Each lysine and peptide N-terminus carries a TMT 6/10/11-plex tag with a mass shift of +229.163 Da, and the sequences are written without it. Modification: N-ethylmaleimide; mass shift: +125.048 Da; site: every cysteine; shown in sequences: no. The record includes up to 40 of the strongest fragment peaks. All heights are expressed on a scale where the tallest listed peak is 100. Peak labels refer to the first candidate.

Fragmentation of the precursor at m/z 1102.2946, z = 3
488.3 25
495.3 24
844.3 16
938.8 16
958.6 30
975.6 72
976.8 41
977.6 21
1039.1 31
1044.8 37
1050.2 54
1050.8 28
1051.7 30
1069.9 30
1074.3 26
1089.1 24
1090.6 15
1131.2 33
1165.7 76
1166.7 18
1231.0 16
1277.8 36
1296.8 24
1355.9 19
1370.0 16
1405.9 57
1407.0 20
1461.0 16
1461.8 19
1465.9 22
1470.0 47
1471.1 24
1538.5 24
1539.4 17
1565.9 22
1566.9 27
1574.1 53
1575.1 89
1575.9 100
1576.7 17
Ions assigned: 488.3 y2-17 or y4^2, 495.3 b2, 844.3 b5, 938.8 y9^2, 958.6 b13^2 or y4-17, 975.6 y4, 977.6 b19^3, 1039.1 y11^2, 1051.7 b14^2, 1090.6 y5, 1131.2 y13^2, 1165.7 b16^2, 1231.0 y15^2, 1296.8 y16^2, 1370.0 y17^2, 1405.9 y18^2, 1461.0 y19-18^2, 1470.0 y19^2
Leading candidate: HQAFMAELASNKEWLDKIEK
Probability: 0.99
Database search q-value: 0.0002
Source protein: Spectrin beta chain, non-erythrocytic 1 (Sptbn1, Q62261)
Protein positions: 1316-1335
Protein's organism: Mus musculus
Precursor neutral mass: 3303.862 Da

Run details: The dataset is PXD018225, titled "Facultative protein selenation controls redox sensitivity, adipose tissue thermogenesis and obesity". Sample: Mus musculus. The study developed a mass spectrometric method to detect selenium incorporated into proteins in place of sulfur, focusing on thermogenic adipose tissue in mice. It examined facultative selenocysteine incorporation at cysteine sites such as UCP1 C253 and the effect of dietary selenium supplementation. Tissue homogenized with TCEP and iodoacetamide or NEM alkylation, LysC/trypsin digestion, C18 SPE; nanoLC C18 180 min gradient, data-dependent MS/MS on Orbitrap (Fusion/Velos), some experiments with TMT SPS-MS3 quantitation. Protease: trypsin. Which instrument and fragmentation? LTQ Orbitrap Velos and CID. Fragment masses are of low resolution, good to about 0.5 m/z.